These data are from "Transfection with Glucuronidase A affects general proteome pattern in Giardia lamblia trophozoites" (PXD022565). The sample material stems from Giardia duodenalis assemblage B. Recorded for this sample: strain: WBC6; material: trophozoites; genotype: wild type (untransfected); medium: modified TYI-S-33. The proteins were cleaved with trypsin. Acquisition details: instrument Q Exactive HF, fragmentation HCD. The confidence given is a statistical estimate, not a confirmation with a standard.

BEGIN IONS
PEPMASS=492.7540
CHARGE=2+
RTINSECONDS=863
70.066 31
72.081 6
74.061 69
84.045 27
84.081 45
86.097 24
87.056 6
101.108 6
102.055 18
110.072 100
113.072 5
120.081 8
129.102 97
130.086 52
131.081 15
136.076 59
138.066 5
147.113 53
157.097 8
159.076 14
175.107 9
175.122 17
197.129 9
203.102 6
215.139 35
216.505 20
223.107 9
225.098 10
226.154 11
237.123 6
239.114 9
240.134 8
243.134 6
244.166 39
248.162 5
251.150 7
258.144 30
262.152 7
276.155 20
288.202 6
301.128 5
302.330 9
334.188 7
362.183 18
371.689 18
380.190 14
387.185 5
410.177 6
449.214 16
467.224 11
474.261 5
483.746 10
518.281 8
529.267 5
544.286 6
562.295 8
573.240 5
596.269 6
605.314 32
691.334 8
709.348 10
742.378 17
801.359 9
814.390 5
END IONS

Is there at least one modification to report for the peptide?
No, nothing to report.

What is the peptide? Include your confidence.
ELHSLEEK (0.99)

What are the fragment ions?
E-H2O immonium = 84.05, K-NH3 immonium = 84.08, L/I immonium = 86.10, K immonium = 101.11, a1 = 102.06, H immonium = 110.07, y1-H2O = 129.10, y1-NH3 = 130.09, y1 = 147.11, a2 = 215.14, int. HS = 225.10, b2 = 243.13, int. LH = 251.15, y2-H2O = 258.14, y2 = 276.16, b3-H2O = 362.18, y6^2+ = 371.69, b3 = 380.19, y3-H2O = 387.19, b4-H2O = 449.21, b4 = 467.22, p-H2O^2+ = 483.75, y4 = 518.28, b5-H2O = 562.30, y5 = 605.31, b6-H2O = 691.33, b6 = 709.35, y6 = 742.38

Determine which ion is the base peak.
It is H immonium at m/z 110.072: the immonium ion of histidine.

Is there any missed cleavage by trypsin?
Missed cleavages: none.

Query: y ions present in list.
y1, y2, y4, y5 and y6.